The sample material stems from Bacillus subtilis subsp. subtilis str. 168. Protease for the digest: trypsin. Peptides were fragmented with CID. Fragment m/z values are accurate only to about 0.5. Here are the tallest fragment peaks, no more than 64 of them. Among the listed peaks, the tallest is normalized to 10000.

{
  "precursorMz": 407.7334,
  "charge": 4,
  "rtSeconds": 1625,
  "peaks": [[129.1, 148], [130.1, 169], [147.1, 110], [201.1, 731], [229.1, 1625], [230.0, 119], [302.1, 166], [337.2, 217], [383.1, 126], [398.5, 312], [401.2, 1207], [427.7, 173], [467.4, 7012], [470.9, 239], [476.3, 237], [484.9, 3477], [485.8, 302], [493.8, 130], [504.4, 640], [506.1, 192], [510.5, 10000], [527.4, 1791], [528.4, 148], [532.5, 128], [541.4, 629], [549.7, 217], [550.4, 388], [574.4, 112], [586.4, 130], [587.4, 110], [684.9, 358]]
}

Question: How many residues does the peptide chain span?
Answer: 14 residues.

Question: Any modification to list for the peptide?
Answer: No, none to report.

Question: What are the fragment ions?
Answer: 337.2 [y6²⁺], 467.4 [y12³⁺], 510.5 [y13³⁺], 229.1 [b2], 401.2 [b4], 527.4 [b9²⁺], 684.9 [b12²⁺], 470.9 [y8-H2O²⁺]

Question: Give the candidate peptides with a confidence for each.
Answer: VEGDLRREVSLNIK
Reliability: 98%

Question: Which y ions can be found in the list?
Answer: y6, y12 and y13.